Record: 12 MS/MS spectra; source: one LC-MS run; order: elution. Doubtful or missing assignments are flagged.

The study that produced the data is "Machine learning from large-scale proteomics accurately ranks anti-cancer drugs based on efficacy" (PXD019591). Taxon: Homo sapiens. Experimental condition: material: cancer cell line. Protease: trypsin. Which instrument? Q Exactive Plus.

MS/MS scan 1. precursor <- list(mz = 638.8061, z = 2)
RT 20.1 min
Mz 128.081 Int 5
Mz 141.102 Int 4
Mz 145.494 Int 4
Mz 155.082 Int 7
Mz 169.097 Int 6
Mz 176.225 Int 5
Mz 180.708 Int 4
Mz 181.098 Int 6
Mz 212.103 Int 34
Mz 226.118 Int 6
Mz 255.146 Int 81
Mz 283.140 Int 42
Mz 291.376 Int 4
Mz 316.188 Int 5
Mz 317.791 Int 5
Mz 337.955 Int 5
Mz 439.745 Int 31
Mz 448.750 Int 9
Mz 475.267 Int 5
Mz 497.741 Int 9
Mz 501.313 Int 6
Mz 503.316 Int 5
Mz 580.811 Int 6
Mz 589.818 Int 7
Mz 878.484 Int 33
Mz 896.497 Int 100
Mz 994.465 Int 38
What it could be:
1. GPGAPAASS(+79.97)PTRK, probability 55%
2. GPGAPAAS(+79.97)SPTRK, probability 30%
Positional isomers that this scan does not fully resolve.
Protein: Beta/gamma crystallin domain-containing protein 2 (CRYBG2, Q8N1P7) | Location: 466-478 | Organism: Homo sapiens | Precursor neutral mass: 1275.598 Da
Labelled peaks (best match): y4 (501.313), y9 (994.465), y9²⁺ (497.741), b2 +GP (155.082), b3 +G (212.103), b4 +A (283.140), y9-H3PO4 (896.497), y9-H3PO4²⁺ (448.750), a4 (255.146), prec-H3PO4²⁺ (589.818), int AP-CO (141.102), int AP (169.097), int PGA (226.118)

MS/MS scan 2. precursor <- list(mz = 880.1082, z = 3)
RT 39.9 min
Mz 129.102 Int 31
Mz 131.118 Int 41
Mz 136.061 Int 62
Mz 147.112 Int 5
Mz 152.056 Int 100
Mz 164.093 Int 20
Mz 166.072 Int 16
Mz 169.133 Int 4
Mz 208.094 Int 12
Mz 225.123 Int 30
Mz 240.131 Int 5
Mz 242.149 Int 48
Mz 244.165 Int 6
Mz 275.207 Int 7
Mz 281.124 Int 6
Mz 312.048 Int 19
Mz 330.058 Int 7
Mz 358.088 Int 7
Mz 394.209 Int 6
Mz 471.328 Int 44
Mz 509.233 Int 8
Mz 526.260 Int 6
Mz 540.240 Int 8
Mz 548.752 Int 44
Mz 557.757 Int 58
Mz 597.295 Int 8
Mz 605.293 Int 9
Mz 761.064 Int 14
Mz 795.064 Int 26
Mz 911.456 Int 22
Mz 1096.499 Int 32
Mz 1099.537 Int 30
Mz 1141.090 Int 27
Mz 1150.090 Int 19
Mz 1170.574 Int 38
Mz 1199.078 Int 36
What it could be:
1. LQPGGSLNANTSNTIASTSATT(+79.97)PVKK, probability 60%
2. LQPGGSLNANTSNTIASTS(+79.97)ATTPVKK, probability 15%
3. LQPGGSLNANTSNTIASTSAT(+79.97)TPVKK, probability 15%
Positional isomers that this scan does not fully resolve.
Protein: Sciellin (SCEL, O95171) | Location: 133-158 | Organism: Homo sapiens | Precursor neutral mass: 2637.303 Da
Labelled peaks (best match): y1 +K (147.112), y2 +K (275.207), y4 +PV (471.328), y8 (911.456), y10 +ST (1099.537), y11 +A (1170.574), y24²⁺ (1199.078), b2 +LQ (242.149), y1-H2O (129.102), y24-H3PO4²⁺ (1150.090), b2-NH3 (225.123), int PGGSLN (526.260)

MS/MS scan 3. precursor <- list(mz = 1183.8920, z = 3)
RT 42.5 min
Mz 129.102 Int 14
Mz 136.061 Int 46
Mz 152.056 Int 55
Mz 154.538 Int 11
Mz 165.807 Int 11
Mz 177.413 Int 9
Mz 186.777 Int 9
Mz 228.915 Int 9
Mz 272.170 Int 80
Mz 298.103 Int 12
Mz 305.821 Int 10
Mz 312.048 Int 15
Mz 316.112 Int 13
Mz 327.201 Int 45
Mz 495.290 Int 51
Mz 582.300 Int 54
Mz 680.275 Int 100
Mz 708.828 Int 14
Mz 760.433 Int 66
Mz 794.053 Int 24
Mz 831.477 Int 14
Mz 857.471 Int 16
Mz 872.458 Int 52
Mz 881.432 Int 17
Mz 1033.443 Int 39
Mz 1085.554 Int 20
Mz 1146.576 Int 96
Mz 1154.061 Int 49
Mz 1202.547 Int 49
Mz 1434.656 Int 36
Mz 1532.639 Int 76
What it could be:
1. EDAAPTKPAPPAPPPPQNLQPESDAPQQPGSS(+79.97)PR, probability 55%
Precursor neutral mass: 3548.654 Da
Labelled peaks: y2 +PR (272.170), y6 (680.275), y9 +PQQ (1033.443), y14 (1532.639), y22²⁺ (1202.547), b3 +EDA (316.112), b9 (881.432), b12 +PPA (1146.576), y6-H3PO4 (582.300), y14-H3PO4 (1434.656), b3-H2O (298.103), int PTK (327.201), int PTKPA (495.290)

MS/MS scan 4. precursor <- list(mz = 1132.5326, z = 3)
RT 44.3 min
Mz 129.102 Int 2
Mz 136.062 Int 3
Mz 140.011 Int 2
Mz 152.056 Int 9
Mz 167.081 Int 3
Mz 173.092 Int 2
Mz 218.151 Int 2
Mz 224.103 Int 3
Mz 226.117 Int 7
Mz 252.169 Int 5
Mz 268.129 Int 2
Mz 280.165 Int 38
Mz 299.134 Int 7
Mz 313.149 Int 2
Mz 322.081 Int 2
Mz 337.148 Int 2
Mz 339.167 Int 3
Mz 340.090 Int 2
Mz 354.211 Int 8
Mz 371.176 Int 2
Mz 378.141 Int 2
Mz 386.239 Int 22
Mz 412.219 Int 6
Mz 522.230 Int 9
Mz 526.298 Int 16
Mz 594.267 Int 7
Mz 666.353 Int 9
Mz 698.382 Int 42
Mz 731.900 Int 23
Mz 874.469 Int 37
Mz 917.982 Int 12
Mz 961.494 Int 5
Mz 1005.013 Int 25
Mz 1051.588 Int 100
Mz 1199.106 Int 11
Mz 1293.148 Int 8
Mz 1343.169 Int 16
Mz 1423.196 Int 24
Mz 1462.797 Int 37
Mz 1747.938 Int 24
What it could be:
1. ATS(+79.97)PLC(+57.02)TSTASMVSSSPSTPSNIPQKPSQPAAK, probability 90%
Protein: CAP-Gly domain-containing linker protein 1 (CLIP1, P30622) | Location: 145-177 | Organism: Homo sapiens | Precursor neutral mass: 3394.576 Da
Labelled peaks: y2 +AK (218.151), y4 +PA (386.239), y7 +PSQ (698.382), y10 +PQK (1051.588), y10²⁺ (526.298), y14 (1462.797), y14²⁺ (731.900), y17 +PST (1747.938), y17²⁺ (874.469), y18²⁺ +S (917.982), y19²⁺ +S (961.494), y20²⁺ +S (1005.013), y24²⁺ (1199.106), y26²⁺ +ST (1293.148), b2 +AT (173.092), b3 +S(+79.97) (340.090), y1-H2O (129.102), b3-H2O (322.081), b4-H3PO4 (339.167), int PQ (226.117), int PSN (299.134), int PSQ (313.149), int PQK (354.211), int PLC(+57.02) (371.176), int S(+79.97)PL (378.141), int PSNI (412.219), int PQKPSQ (666.353)

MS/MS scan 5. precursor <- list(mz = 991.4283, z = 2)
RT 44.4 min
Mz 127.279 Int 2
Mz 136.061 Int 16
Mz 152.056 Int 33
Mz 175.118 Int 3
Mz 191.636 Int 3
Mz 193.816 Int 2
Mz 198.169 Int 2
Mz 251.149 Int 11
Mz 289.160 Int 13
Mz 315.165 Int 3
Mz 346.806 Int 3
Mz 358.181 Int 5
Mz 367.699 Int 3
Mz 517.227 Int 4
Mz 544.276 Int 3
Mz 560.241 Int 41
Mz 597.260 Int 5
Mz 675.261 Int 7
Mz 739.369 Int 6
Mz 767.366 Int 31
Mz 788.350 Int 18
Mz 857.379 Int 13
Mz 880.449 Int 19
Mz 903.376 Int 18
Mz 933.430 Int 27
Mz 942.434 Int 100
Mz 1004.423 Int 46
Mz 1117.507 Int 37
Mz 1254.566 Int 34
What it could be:
1. VASGSDLHLTDIDSDS(+79.97)NR, probability 95%
2. VASGSDLHLTDIDS(+79.97)DSNR, probability 5%
Positional isomers that this scan does not fully resolve.
Protein: Unconventional myosin-XVIIIa (MYO18A, Q92614) | Location: 70-87 | Organism: Homo sapiens | Precursor neutral mass: 1980.842 Da
Labelled peaks (best match): y1 +R (175.118), y2 +N (289.160), b4 (315.165), b6 +SD (517.227), b8 +LH (767.366), b9 +L (880.449), y3-H3PO4 (358.181), y5-H3PO4 (560.241), y6-H3PO4 (675.261), y7-H3PO4 (788.350), y8-H3PO4 (903.376), y9-H3PO4 (1004.423), y10-H3PO4 (1117.507), y11-H3PO4 (1254.566), y16-H3PO4²⁺ (857.379), a8 (739.369), prec-H3PO4²⁺ (942.434), int LH (251.149)

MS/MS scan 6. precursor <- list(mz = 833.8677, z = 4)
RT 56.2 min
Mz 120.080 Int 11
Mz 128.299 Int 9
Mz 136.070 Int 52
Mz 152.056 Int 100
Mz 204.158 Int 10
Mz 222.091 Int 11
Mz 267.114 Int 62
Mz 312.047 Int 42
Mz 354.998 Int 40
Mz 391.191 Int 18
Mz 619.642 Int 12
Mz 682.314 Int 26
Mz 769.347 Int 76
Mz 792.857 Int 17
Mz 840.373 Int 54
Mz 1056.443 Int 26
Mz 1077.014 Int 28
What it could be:
1. MYS(+79.97)FDDVLEEGKRPPTMTVSEASYQSER, probability 35%
2. MY(+79.97)SFDDVLEEGKRPPTMTVSEASYQSER, probability 20%
Positional isomers that this scan does not fully resolve.
Precursor neutral mass: 3331.442 Da
Labelled peaks (best match): y3 +SER (391.191), y5 +YQ (682.314), y6 +S (769.347), y7 +A (840.373), y9 +SE (1056.443), y19²⁺ (1077.014), a2 (267.114), imm F (120.080)

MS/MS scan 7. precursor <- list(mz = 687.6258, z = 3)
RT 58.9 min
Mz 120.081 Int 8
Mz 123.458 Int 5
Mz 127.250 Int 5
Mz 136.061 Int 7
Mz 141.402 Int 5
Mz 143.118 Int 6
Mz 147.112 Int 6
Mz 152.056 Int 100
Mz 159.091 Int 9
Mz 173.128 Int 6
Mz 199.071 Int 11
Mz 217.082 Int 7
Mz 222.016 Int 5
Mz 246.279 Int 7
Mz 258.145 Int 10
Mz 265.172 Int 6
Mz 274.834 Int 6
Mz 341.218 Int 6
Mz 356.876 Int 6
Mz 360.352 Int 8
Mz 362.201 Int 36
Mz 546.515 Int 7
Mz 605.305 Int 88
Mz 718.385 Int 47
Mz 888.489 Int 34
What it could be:
1. DTQS(+79.97)PSTC(+57.02)SEGLLGWSQK, probability 65%
2. DTQSPS(+79.97)TC(+57.02)SEGLLGWSQK, probability 10%
3. DTQSPSTC(+57.02)S(+79.97)EGLLGWSQK, probability 5%
Positional isomers that this scan does not fully resolve.
Precursor neutral mass: 2059.856 Da
Labelled peaks (best match): y1 +K (147.112), y3 +SQ (362.201), y5 +GW (605.305), y6 +L (718.385), y8 +GL (888.489), b2 +DT (217.082), y2-NH3 (258.145), b2-H2O (199.071), int GLLG (341.218), imm W (159.091)

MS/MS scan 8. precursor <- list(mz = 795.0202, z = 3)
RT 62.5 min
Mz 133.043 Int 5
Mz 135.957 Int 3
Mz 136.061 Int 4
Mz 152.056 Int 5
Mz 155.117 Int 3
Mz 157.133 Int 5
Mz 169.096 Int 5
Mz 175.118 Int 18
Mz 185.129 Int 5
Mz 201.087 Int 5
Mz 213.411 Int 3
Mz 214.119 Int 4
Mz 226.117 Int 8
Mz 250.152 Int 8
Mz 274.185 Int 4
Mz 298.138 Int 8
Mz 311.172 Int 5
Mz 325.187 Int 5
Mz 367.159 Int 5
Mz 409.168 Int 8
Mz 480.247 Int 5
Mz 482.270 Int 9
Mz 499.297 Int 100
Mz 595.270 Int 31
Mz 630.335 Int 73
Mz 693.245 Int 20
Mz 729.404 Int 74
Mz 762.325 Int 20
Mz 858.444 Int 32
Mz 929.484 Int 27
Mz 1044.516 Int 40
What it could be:
1. ALGC(+57.02)C(+57.02)SLPAES(+79.97)LDAEVMPQVR, probability 90%
2. ALGC(+57.02)C(+57.02)S(+79.97)LPAESLDAEVMPQVR, probability 5%
Positional isomers that this scan does not fully resolve.
Protein: Paraneoplastic antigen-like protein 5 (PNMA5, Q96PV4) | Location: 123-143 | Organism: Homo sapiens | Precursor neutral mass: 2382.039 Da
Labelled peaks (best match): y1 +R (175.118), y2 +V (274.185), y4 +PQ (499.297), y4²⁺ (250.152), y5 +M (630.335), y6 +V (729.404), y7 +E (858.444), y8 +A (929.484), y9 +D (1044.516), b2 +AL (185.129), b7 (762.325), y4-NH3 (482.270), a2 (157.133), int PA (169.096), int AE (201.087), int PQ (226.117), int PAE (298.138), int PQV (325.187), int PAES(+79.97)LD (693.245), imm C(cam) (133.043)

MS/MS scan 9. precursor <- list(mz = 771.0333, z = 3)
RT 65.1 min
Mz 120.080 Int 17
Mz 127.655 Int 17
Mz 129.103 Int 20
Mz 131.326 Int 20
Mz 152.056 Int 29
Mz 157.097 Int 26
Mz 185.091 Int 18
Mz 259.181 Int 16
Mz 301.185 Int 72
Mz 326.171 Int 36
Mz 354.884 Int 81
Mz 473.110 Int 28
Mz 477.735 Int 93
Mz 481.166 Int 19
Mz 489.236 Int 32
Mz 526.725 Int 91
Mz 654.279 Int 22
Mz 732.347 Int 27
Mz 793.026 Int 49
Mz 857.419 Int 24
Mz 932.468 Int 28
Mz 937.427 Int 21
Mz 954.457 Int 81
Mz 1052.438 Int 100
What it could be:
1. VGSPLDYSLVDLPSTNGQS(+79.97)PGK, probability 80%
Precursor neutral mass: 2310.078 Da
Labelled peaks: y3 +PGK (301.185), y10 (1052.438), y10²⁺ (526.725), b2 +VG (157.097), b7 (732.347), b9 +SL (932.468), y10-H3PO4 (954.457), y10-H3PO4²⁺ (477.735), a2 (129.103), int SP (185.091), int PLD (326.171), int PLDY (489.236)

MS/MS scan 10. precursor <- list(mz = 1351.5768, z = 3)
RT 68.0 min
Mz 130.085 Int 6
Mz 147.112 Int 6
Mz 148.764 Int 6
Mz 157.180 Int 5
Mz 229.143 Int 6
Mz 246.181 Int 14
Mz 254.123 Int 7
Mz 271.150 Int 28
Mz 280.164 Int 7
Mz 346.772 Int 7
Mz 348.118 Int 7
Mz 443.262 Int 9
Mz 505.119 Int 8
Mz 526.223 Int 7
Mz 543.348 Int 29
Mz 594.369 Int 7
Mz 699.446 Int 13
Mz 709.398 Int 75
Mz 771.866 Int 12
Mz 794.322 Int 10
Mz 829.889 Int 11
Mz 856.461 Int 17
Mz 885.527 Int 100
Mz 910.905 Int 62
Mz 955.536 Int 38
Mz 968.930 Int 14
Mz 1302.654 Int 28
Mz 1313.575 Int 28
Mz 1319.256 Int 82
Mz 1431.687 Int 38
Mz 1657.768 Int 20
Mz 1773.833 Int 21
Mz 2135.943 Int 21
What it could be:
1. NRPLLDFVSMEELNDMDDYDS(+79.97)EDDNDWRPTVVK, probability 98%
Protein: PHD finger protein 14 (PHF14, O94880) | Location: 188-220 | Organism: Homo sapiens | Precursor neutral mass: 4051.709 Da
Labelled peaks: y1 +K (147.112), y2 +V (246.181), y5 +PTV (543.348), y6 +R (699.446), y7 +W (885.527), y7²⁺ (443.262), b2 +NR (271.150), b5 +PLL (594.369), b6 +D (709.398), b7 +F (856.461), b8 +V (955.536), b11 +SME (1302.654), b12 +E (1431.687), b15 +LND (1773.833), y1-NH3 (130.085), y13-H3PO4²⁺ (771.866), y15-H3PO4²⁺ (910.905), b2-NH3 (254.123), int SME (348.118)

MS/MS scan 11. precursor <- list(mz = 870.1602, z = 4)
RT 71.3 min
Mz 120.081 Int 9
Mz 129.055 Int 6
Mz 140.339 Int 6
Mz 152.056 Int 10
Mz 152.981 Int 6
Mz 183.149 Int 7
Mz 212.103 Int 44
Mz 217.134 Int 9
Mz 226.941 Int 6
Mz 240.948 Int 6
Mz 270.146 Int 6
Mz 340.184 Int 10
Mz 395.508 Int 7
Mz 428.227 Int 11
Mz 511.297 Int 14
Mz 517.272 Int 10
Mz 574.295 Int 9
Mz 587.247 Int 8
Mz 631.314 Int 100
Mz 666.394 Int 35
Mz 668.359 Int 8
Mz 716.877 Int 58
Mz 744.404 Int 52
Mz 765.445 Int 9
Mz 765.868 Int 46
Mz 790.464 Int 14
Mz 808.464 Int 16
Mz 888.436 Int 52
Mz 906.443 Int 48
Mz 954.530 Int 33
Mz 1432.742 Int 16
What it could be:
1. RATS(+79.97)LPSIPNPFPELC(+57.02)SPPSQS(+79.97)PILGGPSSAR, probability 45%
2. RAT(+79.97)SLPSIPNPFPELC(+57.02)SPPSQS(+79.97)PILGGPSSAR, probability 20%
3. RATS(+79.97)LPSIPNPFPELC(+57.02)SPPS(+79.97)QSPILGGPSSAR, probability 15%
4. RAT(+79.97)SLPSIPNPFPELC(+57.02)SPPS(+79.97)QSPILGGPSSAR, probability 5%
Positional isomers that this scan does not fully resolve.
Protein: Growth factor receptor-bound protein 7 (GRB7, Q14451) | Location: 60-91 | Organism: Homo sapiens | Precursor neutral mass: 3476.612 Da
Labelled peaks (best match): y5 (517.272), y6 +G (574.295), y7 +G (631.314), y8 +L (744.404), y10 +PI (954.530), y15²⁺ (765.868), b8 (906.443), y14-H3PO4²⁺ (668.359), y15-H3PO4 (1432.742), y15-H3PO4²⁺ (716.877), b5-H3PO4 (511.297), b8-H3PO4 (808.464), b8-H2O (888.436), int PN (212.103), int PEL (340.184), int PELC(+57.02)S (587.247), imm F (120.081)

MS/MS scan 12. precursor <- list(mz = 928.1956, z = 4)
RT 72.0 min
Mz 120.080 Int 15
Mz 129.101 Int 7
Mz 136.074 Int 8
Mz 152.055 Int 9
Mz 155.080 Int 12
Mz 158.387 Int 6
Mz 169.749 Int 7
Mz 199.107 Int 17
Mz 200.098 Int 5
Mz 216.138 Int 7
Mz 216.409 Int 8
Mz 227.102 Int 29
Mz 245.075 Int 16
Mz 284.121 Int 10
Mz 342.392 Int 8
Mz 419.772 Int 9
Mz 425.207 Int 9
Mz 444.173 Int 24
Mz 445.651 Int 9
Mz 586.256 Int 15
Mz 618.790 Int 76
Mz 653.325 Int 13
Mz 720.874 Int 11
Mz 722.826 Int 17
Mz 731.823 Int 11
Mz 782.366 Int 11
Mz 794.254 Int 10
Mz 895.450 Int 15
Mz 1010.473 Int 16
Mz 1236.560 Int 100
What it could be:
1. AQDEIPALS(+79.97)VSRPQTGLSFLGPEPEDLEDLYSR, probability 15%
2. AQDEIPALSVS(+79.97)RPQTGLSFLGPEPEDLEDLYSR, probability 15%
3. AQDEIPALSVSRPQTGLS(+79.97)FLGPEPEDLEDLYSR, probability 15%
4. AQDEIPALSVSRPQT(+79.97)GLSFLGPEPEDLEDLYSR, probability 10%
Positional isomers that this scan does not fully resolve.
Precursor neutral mass: 3708.753 Da
Labelled peaks (best match): y3 +YSR (425.207), y5 +DL (653.325), y6 +E (782.366), y7 +L (895.450), y8 +D (1010.473), y10 +PE (1236.560), y10²⁺ (618.790), b4 (444.173), y12-H2O²⁺ (722.826), int GP (155.080), int PE-CO (199.107), int PE (227.102), int DE (245.075), int GPE (284.121), imm F (120.080), imm Y (136.074)